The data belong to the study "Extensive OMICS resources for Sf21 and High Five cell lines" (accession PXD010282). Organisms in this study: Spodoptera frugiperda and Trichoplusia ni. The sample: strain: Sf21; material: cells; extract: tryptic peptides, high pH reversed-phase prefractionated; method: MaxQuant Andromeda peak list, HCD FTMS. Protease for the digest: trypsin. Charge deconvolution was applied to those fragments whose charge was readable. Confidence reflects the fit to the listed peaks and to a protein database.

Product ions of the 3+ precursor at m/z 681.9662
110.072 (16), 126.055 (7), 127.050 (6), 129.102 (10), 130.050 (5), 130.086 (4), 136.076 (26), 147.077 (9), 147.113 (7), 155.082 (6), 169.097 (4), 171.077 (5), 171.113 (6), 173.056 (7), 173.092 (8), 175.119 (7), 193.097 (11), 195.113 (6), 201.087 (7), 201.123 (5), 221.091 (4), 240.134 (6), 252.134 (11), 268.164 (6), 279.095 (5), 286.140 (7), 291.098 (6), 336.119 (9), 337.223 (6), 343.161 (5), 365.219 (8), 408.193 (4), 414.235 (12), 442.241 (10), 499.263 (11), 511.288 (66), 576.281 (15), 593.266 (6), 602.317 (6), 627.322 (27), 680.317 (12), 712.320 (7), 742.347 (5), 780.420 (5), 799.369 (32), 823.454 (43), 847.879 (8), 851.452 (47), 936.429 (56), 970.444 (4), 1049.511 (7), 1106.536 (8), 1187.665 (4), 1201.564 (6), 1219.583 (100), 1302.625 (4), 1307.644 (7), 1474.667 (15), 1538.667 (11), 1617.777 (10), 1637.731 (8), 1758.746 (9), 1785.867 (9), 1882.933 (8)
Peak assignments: 175.119 is y1, 442.241 is y4, 499.263 is y5, 627.322 is y6, 742.347 is y7, 799.369 is y8, 936.429 is y9, 1049.511 is y10, 1106.536 is y11, 1219.583 is y12, 712.320 is y14++, 1538.667 is y15, 1758.746 is y17, 173.056 is b2, 286.140 is b3, 343.161 is b4, 1201.564 is y12-H2O, 1302.625 is y13-CH4SO, 1474.667 is y15-CH4SO, 1637.731 is y16-CH4SO, 155.082 is int(GP), 171.077 is int(P(+15.99)G), 171.113 is int(LG), 193.097 is int(GY-CO), 221.091 is int(GY), 279.095 is int(YD), 336.119 is int(GYD), 593.266 is int(P(+15.99)GIHGD), 110.072 is imm. H, 136.076 is imm. Y
Putative peptide: GDLGYDGM(+15.99)P(+15.99)GIHGDQGPP(+15.99)GR
Confidence: 0.70